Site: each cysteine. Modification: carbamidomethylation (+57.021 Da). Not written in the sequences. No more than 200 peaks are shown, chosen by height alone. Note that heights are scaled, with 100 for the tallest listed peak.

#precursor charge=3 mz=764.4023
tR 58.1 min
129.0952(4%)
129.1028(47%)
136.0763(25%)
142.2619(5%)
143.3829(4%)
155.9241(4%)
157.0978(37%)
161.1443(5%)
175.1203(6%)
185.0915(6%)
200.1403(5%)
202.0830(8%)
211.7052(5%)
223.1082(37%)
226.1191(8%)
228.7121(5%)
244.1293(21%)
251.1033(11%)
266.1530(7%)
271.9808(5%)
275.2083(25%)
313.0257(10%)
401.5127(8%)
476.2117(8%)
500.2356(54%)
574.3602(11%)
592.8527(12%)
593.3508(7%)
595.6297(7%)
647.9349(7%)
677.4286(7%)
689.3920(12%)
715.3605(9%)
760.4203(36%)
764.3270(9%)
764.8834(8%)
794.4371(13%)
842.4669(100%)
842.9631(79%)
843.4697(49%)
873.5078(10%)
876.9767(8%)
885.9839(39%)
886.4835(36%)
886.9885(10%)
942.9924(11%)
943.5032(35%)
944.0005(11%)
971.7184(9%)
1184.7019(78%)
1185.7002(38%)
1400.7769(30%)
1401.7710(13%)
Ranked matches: {"GVSYNSPSVTDPTLIADALDKK": "99%"}
Mods: none
Formula: C100H163N25O36
Calculated mass: 2290.1693 Da
Protein: Platelet-derived growth factor D (PDGFD, Q9GZP0)
Position in protein: 192-213
Organism: Homo sapiens
Stretches of unproven order: G1-V2, P7-V9, T10-D11, P12-L14, A18-D20
Matched peaks: 129.1028 -> a2; 136.0763 -> Imm-Y; 157.0978 -> b2; 185.0915 -> int. SP; 202.0830 -> int. NS; 223.1082 -> int. SY-CO; 226.1191 -> b3-H2O; 244.1293 -> b3; 251.1033 -> int. SY; 275.2083 -> y2; 500.2356 -> int. PSVTD; 574.3602 -> y5; 592.8527 -> y11++; 593.3508 -> y11++ isotope; 689.3920 -> y6; 760.4203 -> y7; 842.4669 -> y16++; 842.9631 -> y16++ isotope; 843.4697 -> y16++ 2nd isotope; 873.5078 -> y8; 876.9767 -> y17-H2O++; 885.9839 -> y17++; 886.4835 -> y17++ isotope; 886.9885 -> y17++ 2nd isotope; 942.9924 -> y18++; 1184.7019 -> y11; 1185.7002 -> y11 isotope; 1400.7769 -> y13; 1401.7710 -> y13 isotope

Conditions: organism=Homo sapiens. Dissociation method: HCD.